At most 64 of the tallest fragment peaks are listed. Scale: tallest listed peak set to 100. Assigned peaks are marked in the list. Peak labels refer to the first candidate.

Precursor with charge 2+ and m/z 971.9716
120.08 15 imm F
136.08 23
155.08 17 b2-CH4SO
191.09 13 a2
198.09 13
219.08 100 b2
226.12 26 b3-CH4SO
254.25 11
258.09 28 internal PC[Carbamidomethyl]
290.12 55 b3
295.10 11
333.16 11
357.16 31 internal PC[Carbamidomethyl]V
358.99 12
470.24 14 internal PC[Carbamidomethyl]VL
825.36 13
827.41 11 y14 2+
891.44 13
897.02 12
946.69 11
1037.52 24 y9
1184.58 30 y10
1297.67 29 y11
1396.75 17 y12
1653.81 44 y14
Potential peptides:
  M[Oxidation]AAPC[Carbamidomethyl]VLFFDELDSIAK | 90%
PTMs: oxidation on M1 and carbamidomethylation on C5; Calculated mass: 1941.9216 Da; Mass error: +3.6 ppm; Order not fixed by the main ion series: M1-A2, P4-C5, F9-K17

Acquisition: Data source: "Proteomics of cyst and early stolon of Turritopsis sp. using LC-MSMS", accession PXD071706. Recorded for this sample: organism: Turritopsis sp; material: cyst; treatment: mechanical injury. Proteins were subjected to digestion with trypsin. Mass spectrometer LTQ Orbitrap, fragmentation HCD.